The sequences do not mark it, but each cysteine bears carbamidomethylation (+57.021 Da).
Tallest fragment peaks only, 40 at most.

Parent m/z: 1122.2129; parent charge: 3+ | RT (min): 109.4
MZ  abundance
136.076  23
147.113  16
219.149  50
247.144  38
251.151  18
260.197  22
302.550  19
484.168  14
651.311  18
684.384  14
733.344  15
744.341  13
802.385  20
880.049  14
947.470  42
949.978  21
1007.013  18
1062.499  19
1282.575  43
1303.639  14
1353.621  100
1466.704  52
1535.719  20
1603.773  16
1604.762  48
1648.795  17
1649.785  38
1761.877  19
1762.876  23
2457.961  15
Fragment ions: 136.076 (immonium Y), 147.113 (y1), 219.149 (a2), 247.144 (b2), 251.151 (internal-LH), 260.197 (y2), 651.311 (b12^2), 744.341 (y6-NH3), 802.385 (y14^2), 947.470 (y8), 949.978 (b17^2), 1062.499 (y9), 1282.575 (y11), 1353.621 (y12), 1466.704 (y13), 1535.719 (b14), 1603.773 (y14), 1648.795 (b15), 1761.877 (b16), 1762.876 (b16 iso1)
Hits:
1) FVLSAGHGCMLQYALLHLAGYDSVQEEDLK (very likely)
Formula: C150H230N38O46S2; Theoretical neutral mass: 3363.6268 Da; From protein: transketolase (KK1_031309, A0A151RWZ7); Residues: 141-170; Organism: Cajanus cajan; Measured neutral mass: 3363.617 Da

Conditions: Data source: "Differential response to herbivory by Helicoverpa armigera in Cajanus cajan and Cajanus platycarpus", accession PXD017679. The specimen is from Cajanus cajan. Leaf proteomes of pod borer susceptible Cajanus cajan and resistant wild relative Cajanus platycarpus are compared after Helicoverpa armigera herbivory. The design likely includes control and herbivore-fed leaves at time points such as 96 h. Recorded for this sample: material: leaf. The protease used was trypsin. Instrument of acquisition: Q Exactive HF.